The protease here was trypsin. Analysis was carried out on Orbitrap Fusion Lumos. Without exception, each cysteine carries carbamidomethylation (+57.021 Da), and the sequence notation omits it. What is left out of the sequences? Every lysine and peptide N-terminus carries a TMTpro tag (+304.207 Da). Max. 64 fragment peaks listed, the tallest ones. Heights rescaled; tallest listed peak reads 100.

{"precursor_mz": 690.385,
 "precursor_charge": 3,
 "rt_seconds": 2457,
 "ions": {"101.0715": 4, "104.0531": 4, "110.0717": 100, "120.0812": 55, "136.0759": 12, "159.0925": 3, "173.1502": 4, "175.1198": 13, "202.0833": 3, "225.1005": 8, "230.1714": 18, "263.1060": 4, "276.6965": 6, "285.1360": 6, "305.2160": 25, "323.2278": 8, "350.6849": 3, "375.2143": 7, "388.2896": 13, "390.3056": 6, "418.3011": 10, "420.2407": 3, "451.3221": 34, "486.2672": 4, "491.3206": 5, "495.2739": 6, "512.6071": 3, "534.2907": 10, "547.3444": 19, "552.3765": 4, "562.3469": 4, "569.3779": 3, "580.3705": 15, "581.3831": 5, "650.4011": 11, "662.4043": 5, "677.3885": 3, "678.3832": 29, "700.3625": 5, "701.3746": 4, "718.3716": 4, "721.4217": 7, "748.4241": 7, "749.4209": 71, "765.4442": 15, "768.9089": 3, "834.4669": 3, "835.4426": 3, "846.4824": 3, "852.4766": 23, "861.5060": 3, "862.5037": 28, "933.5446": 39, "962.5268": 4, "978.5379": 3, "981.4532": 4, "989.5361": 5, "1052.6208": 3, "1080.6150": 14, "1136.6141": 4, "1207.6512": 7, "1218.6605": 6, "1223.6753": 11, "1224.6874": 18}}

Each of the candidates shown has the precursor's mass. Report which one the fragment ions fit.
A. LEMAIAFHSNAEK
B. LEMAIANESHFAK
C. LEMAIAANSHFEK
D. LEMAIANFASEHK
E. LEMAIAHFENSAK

It's A: LEMAIAFHSNAEK.

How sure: confident
Assigned peaks: y1 (451.32), y2 (580.37), y4 (765.44), y5 (852.48), y6 (989.54), y6^2 (495.27), y7 (1136.61), y8 (1207.65), b1 (418.30), b2 (547.34), b3 (678.38), b4 (749.42), b5 (862.50), b6 (933.54), b7 (1080.62), y2-H2O (562.35), y4-NH3 (748.42), y5-H2O (834.47), y5-NH3 (835.44), y6-H2O^2 (486.27), b10-NH3^2 (701.37), a1 (390.31), a7 (1052.62), int. SN (202.08), int. HS (225.10), int. FH (285.14), immonium M (104.05), immonium H (110.07), immonium F (120.08), whole tag (305.22)